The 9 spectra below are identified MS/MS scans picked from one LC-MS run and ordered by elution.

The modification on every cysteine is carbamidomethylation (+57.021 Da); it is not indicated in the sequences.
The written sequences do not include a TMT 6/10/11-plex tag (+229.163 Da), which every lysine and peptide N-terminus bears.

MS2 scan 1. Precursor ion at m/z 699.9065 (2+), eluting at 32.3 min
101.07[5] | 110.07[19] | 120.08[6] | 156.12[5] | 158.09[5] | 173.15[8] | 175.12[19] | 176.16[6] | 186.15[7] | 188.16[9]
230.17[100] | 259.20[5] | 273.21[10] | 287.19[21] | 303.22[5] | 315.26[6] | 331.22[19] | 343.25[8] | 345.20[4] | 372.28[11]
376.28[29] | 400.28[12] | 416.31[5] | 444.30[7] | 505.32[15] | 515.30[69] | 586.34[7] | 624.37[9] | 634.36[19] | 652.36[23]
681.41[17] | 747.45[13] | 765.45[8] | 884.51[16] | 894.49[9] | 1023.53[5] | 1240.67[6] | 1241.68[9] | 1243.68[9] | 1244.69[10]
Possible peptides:
#1 GLDHLEEK (confidence 0.99)
Modified residues: only the fixed ones; Calculated monoisotopic mass: 1397.7920 Da; Matched intensity: 67%; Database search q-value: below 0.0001; Taxon: Mus musculus
Fragment ions: 110.07 immonium H; 230.17 cleaved tag; 259.20 a1; 287.19 b1; 372.28 a2; 376.28 y1; 400.28 b2; 505.32 y2; 515.30 b3; 624.37 a4; 634.36 y3; 652.36 b4; 747.45 y4; 765.45 b5; 884.51 y5; 894.49 b6; 1023.53 b7

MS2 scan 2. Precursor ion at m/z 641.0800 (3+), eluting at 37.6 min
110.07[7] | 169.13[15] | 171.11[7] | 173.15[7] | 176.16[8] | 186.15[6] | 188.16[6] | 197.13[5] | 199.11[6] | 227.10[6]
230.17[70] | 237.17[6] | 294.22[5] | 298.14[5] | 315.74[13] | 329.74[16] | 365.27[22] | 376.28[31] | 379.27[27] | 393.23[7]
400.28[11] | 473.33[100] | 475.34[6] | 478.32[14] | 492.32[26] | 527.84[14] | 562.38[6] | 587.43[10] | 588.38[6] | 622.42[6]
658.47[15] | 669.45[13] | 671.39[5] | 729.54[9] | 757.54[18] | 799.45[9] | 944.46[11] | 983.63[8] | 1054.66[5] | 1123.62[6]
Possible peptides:
#1 KAVPEAPTPVPK (confidence 0.99)
Modified residues: only the fixed ones; Calculated monoisotopic mass: 1920.2017 Da; Matched intensity: 73%; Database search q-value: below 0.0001; Taxon: Mus musculus
Fragment ions: 169.13 internal-VP-CO; 171.11 internal-AV; 197.13 internal-VP; 199.11 internal-PT; 227.10 internal-PE; 230.17 cleaved tag; 237.17 y2++; 294.22 b1++; 298.14 internal-PEA; 329.74 b2++; 376.28 y1; 379.27 b3++; 473.33 y2; 492.32 b5++; 527.84 b6++; 587.43 b1; 658.47 b2; 669.45 y4; 729.54 a3; 757.54 b3; 983.63 b5; 1054.66 b6

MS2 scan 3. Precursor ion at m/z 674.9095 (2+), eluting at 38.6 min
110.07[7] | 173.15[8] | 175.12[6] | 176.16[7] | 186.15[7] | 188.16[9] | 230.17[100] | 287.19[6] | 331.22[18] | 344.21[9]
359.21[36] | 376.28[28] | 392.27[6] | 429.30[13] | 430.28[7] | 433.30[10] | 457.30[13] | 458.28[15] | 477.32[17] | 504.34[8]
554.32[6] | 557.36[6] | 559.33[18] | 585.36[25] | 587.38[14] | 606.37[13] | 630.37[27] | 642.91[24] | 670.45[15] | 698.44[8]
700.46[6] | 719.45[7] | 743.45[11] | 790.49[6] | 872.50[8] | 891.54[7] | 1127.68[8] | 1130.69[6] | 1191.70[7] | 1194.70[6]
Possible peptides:
#1 EVTAIETK (confidence 0.99)
Modified residues: only the fixed ones; Calculated monoisotopic mass: 1347.8015 Da; Matched intensity: 57%; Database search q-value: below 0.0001; Taxon: Mus musculus
Fragment ions: 230.17 cleaved tag; 331.22 a1; 359.21 b1; 376.28 y1; 430.28 a2; 458.28 b2; 477.32 y2; 559.33 b3; 606.37 y3; 630.37 b4; 719.45 y4; 743.45 b5; 790.49 y5; 872.50 b6; 891.54 y6

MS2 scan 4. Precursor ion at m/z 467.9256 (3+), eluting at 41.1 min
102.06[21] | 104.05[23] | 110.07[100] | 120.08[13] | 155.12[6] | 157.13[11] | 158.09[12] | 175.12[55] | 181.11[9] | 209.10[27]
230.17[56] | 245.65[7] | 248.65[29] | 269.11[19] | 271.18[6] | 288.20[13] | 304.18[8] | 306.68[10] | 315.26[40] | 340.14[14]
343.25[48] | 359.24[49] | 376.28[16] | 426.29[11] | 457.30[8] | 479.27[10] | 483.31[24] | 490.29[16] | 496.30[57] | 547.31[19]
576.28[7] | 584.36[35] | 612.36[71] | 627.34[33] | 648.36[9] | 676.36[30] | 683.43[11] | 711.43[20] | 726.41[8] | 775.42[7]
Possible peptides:
#1 IM[+15.9949]GEVMHALR (confidence 0.99)
Modified residues: oxidation on M2; Calculated monoisotopic mass: 1400.7471 Da; Matched intensity: 87%; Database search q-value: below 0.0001; Taxon: Mus musculus
Fragment ions: 102.06 immonium E; 104.05 immonium M; 110.07 immonium H; 158.09 y1-NH3; 175.12 y1; 181.11 internal-HA-CO; 209.10 internal-HA; 230.17 cleaved tag; 248.65 y4++; 269.11 internal-MH; 271.18 y2-NH3; 288.20 y2; 315.26 a1; 340.14 internal-MHA; 343.25 b1; 359.24 y3; 426.29 b2-CH4SO; 479.27 y4-NH3; 483.31 b3-CH4SO; 490.29 b2; 496.30 y4; 547.31 b3; 612.36 b4-CH4SO; 627.34 y5; 648.36 a4; 676.36 b4; 711.43 b5-CH4SO; 726.41 y6; 775.42 b5

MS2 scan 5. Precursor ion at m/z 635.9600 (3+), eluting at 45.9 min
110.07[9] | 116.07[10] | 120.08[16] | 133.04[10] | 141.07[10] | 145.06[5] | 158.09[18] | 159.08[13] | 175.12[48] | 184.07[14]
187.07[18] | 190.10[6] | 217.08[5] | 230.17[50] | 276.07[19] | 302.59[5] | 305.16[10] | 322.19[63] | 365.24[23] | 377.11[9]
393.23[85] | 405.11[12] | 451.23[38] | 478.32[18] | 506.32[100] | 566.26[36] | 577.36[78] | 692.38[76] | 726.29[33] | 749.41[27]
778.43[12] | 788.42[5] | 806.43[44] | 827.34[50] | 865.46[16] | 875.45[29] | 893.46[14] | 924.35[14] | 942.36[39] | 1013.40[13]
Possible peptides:
#1 YLADGGSADTCDEFR (confidence 0.99)
Modified residues: only the fixed ones; Calculated monoisotopic mass: 1904.8413 Da; Matched intensity: 96%; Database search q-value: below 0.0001; Taxon: Mus musculus
Fragment ions: 120.08 immonium F; 133.04 immonium C(cam); 141.07 internal-SA-H2O; 145.06 internal-GS; 158.09 y1-NH3; 159.08 internal-SA; 175.12 y1; 187.07 internal-AD; 217.08 internal-DT; 230.17 cleaved tag; 276.07 internal-CD; 305.16 y2-NH3; 322.19 y2; 365.24 a1; 377.11 internal-DTC; 393.23 b1; 405.11 internal-CDE; 451.23 y3; 478.32 a2; 506.32 b2; 566.26 y4; 577.36 b3; 692.38 b4; 726.29 y5; 749.41 b5; 778.43 a6; 788.42 b6-H2O; 806.43 b6; 827.34 y6; 865.46 a7; 875.45 b7-H2O; 893.46 b7; 924.35 y7-H2O; 942.36 y7; 1013.40 y8

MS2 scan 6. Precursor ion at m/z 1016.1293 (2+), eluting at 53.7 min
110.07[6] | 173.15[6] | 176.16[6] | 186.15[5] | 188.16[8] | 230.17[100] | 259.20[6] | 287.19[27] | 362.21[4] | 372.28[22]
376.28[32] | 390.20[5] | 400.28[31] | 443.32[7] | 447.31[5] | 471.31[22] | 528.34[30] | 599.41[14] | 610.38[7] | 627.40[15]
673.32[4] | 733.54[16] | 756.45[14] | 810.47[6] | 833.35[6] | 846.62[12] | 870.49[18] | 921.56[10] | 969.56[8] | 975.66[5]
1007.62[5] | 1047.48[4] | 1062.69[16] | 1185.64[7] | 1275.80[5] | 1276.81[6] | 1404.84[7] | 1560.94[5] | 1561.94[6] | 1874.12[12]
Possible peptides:
#1 GLAGVENVSELKK (confidence 0.99)
Modified residues: only the fixed ones; Calculated monoisotopic mass: 2030.2344 Da; Matched intensity: 81%; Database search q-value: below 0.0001; Taxon: Mus musculus
Fragment ions: 230.17 cleaved tag; 259.20 a1; 287.19 b1; 372.28 a2; 376.28 y1; 400.28 b2; 443.32 a3; 471.31 b3; 528.34 b4; 599.41 a5; 627.40 b5; 733.54 y2; 756.45 b6; 846.62 y3; 870.49 b7; 969.56 b8; 975.66 y4; 1062.69 y5; 1185.64 b10; 1275.80 y7; 1276.81 y7 M+1; 1404.84 y8; 1560.94 y10; 1561.94 y10 M+1

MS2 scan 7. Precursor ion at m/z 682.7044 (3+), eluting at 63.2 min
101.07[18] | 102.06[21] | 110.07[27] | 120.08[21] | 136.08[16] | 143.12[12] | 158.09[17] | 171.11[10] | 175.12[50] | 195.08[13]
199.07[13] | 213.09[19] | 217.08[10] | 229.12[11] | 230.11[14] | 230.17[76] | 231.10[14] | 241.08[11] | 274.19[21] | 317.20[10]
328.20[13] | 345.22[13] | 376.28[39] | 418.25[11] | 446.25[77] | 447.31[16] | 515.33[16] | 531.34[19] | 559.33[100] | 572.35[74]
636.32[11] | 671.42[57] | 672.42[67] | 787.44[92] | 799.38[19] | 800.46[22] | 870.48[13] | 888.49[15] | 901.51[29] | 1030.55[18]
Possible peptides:
#1 SEILDTQETEVGGLGLR (confidence 0.99)
Modified residues: only the fixed ones; Calculated monoisotopic mass: 2045.0844 Da; Matched intensity: 83%; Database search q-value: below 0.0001; Taxon: Mus musculus
Fragment ions: 101.07 immonium Q; 102.06 immonium E; 143.12 internal-GL-CO; 158.09 y1-NH3; 171.11 internal-GL; 175.12 y1; 199.07 internal-DT-H2O; 213.09 internal-ET-H2O; 217.08 internal-DT; 229.12 internal-LD; 230.11 internal-TQ; 230.17 cleaved tag; 231.10 internal-ET; 317.20 b1; 328.20 y3-NH3; 345.22 y3; 418.25 a2; 446.25 b2; 515.33 y5; 531.34 a3; 559.33 b3; 572.35 y6; 671.42 y7; 672.42 b4; 787.44 b5; 800.46 y8; 870.48 b6-H2O; 888.49 b6; 901.51 y9; 1030.55 y10

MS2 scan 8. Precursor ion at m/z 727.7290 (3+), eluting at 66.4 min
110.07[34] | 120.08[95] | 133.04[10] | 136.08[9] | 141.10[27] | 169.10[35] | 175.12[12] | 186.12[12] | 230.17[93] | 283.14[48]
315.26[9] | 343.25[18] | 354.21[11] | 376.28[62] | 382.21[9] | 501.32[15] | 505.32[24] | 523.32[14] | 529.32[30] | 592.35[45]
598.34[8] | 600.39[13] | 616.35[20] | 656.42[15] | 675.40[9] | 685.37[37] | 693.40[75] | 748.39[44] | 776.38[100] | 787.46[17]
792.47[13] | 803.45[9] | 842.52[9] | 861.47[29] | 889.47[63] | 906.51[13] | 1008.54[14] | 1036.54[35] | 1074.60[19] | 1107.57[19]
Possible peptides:
#1 LGESCIFAPANVTSEK (confidence 0.99)
Modified residues: only the fixed ones; Calculated monoisotopic mass: 2180.1553 Da; Matched intensity: 84%; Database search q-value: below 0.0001; Taxon: Mus musculus
Fragment ions: 120.08 immonium F; 133.04 immonium C(cam); 141.10 internal-AP-CO; 169.10 internal-AP; 230.17 cleaved tag; 283.14 internal-PAN; 315.26 a1; 343.25 b1; 376.28 y1; 382.21 internal-PANV; 501.32 a3; 505.32 y2; 529.32 b3; 592.35 y3; 598.34 b4-H2O; 616.35 b4; 675.40 y4-H2O; 693.40 y4; 748.39 a5; 776.38 b5; 792.47 y5; 861.47 a6; 889.47 b6; 906.51 y6; 1008.54 a7; 1036.54 b7; 1074.60 y8; 1107.57 b8

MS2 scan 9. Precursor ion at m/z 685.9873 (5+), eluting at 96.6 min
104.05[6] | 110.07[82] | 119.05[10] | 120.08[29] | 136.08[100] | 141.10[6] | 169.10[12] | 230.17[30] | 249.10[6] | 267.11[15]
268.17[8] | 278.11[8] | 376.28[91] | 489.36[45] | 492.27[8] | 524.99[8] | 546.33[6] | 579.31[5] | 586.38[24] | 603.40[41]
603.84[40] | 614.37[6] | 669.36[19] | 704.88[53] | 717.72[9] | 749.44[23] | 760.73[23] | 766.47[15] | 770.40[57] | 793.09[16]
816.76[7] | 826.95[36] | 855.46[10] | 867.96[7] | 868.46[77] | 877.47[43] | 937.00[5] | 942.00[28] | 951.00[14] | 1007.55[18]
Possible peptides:
#1 FDKIEDMAMLTFLHEPAVLYNLK (confidence 0.99)
Modified residues: only the fixed ones; Calculated monoisotopic mass: 3424.8747 Da; Matched intensity: 95%; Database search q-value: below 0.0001
Fragment ions: 104.05 immonium M; 110.07 immonium H; 120.08 immonium F; 136.08 immonium Y; 141.10 internal-PA-CO; 169.10 internal-PA; 230.17 cleaved tag; 249.10 internal-HE-H2O; 267.11 internal-HE; 268.17 internal-PAV; 278.11 internal-YN; 376.28 y1; 489.36 y2; 492.27 b2; 546.33 b5++; 586.38 y3-NH3; 603.40 y3; 603.84 b6++; 669.36 b7++; 704.88 b8++; 717.72 b14+++; 749.44 y4-NH3; 760.73 b15+++; 766.47 y4; 770.40 b9++; 793.09 b16+++; 816.76 b17+++; 826.95 b10++; 868.46 b11-H2O++; 877.47 b11++; 942.00 b12-H2O++; 951.00 b12++; 1007.55 b13++

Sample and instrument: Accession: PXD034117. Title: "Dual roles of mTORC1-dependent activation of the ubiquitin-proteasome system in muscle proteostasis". The sample originates from Mus musculus. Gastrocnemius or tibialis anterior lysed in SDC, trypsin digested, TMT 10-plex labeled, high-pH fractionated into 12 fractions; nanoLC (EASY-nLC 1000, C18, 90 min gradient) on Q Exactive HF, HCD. The sample: material: skeletal muscle. The proteins were cleaved with trypsin. Instrument used: Q Exactive HF.